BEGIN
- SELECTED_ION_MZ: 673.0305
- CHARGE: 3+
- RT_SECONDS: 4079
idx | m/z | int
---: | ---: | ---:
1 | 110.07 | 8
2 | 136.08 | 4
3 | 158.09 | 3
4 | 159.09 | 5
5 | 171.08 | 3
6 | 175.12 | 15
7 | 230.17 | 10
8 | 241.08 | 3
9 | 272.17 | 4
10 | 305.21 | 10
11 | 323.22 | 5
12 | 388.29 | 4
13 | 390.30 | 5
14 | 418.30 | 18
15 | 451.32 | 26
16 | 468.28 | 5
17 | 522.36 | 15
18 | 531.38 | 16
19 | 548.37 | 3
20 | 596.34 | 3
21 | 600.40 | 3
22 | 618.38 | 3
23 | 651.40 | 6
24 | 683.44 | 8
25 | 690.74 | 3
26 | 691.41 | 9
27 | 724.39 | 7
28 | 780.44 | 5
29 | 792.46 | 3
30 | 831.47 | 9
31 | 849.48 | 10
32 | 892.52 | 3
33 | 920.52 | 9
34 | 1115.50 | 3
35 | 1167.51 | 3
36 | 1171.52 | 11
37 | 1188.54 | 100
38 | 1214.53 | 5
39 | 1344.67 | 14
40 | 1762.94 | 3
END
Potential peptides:
1. (tmtpro)-IIC(cam)TGATSEEEAK(tmtpro) (firm, 99%)
Modified residues: a TMTpro tag on the N-terminus, carbamidomethylation on C3 and a TMTpro tag on K13
Error: +0.1 ppm
Explained intensity: 37%
Protein: TATA box-binding protein-like 1 (Tbpl1, P62340)
Organism: Mus musculus
Residues whose order the peaks leave open: T7-E9
Peak assignments:
m/z 451.32: y1
m/z 522.36: y2
m/z 651.40: y3
m/z 780.44: y4
m/z 418.30: b1
m/z 531.38: b2
m/z 691.41: b3
m/z 792.46: b4
m/z 849.48: b5
m/z 920.52: b6
m/z 831.47: b5-18
m/z 390.30: a1
m/z 892.52: a6
m/z 305.21: whole tag

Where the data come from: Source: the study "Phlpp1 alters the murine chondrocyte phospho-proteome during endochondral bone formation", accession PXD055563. Taxon: Mus musculus. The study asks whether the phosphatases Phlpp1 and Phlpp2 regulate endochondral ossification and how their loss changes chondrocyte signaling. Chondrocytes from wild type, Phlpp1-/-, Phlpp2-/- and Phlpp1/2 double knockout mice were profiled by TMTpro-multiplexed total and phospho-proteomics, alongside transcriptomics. Digestion: trypsin. The mass spectrometer was Orbitrap Fusion Lumos.